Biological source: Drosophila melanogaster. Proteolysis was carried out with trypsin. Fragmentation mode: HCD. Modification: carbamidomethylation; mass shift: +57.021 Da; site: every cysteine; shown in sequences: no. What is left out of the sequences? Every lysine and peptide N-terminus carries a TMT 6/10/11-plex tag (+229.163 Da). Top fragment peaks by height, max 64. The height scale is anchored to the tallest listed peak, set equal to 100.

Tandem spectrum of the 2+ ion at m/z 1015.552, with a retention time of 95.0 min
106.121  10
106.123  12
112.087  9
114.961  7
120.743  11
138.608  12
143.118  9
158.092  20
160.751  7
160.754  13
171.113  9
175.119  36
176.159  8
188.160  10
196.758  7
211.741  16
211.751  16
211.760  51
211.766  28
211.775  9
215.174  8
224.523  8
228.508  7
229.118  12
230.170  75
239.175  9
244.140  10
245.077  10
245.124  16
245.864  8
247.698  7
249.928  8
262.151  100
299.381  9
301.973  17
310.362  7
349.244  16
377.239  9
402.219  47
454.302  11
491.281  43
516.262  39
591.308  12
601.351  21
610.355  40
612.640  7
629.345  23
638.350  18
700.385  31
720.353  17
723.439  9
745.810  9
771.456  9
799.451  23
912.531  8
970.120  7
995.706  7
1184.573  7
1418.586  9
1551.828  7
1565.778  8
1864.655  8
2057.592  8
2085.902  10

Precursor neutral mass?
Computed: 2029.089 Da. Method: (m/z − 1.00728) × 2.

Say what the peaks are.
175.119 -> y1+ +R, 262.151 -> y2+ +S, 591.308 -> y5+ +TID, 720.353 -> y6+ +E, 402.219 -> b2+ +GD, 516.262 -> b3+ +N, 629.345 -> b4+ +I, 700.385 -> b5+ +A, 799.451 -> b6+ +V, 912.531 -> b7+ +I, 158.092 -> y1-NH3+, 244.140 -> y2-H2O+, 245.124 -> y2-NH3+, 601.351 -> a4+, 771.456 -> a6+, 112.087 -> imm R-NH3, 230.170 -> cleaved tag

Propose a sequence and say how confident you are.
GDNIAVIGLIDETIDSR
Assignment confidence: 0.99
Next best: none

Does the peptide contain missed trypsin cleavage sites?
No missed cleavages.

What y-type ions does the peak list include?
y1, y2, y5 and y6.

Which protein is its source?
U6 snRNA-associated Sm-like protein LSm8 (l(3)neo7, Q9W087), residues 63 to 79.